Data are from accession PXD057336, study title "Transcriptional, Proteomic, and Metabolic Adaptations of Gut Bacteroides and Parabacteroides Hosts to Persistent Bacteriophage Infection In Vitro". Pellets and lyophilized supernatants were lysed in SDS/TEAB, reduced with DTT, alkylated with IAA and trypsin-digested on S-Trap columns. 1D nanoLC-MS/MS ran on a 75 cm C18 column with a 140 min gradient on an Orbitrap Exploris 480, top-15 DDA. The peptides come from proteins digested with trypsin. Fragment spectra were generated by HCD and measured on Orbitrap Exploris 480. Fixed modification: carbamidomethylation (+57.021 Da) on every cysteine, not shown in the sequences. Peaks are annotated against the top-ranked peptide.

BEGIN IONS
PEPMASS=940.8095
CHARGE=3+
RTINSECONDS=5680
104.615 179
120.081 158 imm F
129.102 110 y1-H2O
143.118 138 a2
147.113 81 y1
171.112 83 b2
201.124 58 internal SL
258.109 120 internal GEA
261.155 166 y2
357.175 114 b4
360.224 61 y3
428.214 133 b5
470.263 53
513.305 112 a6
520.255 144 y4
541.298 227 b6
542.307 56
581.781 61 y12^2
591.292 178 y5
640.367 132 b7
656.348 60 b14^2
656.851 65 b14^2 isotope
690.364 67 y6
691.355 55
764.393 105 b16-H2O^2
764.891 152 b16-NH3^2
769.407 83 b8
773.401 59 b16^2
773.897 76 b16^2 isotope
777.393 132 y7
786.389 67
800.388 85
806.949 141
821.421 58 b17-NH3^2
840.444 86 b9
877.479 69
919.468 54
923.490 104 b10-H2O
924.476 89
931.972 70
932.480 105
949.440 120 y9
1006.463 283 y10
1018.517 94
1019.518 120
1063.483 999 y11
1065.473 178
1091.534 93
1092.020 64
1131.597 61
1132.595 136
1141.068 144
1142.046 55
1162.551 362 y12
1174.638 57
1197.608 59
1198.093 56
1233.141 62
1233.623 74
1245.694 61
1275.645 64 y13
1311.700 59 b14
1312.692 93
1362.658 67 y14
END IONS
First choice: AVGEAIVEATKNGAFSLVGGGDSVACVNK
Confidence: firm
Modifications: only the fixed ones
Mass error: -2.0 ppm
Share of listed intensity explained: 68%
Neutral mass: 2819.407 Da
Stretches of unproven order: A1-V2, G3-E4, T10-A14, G21-D22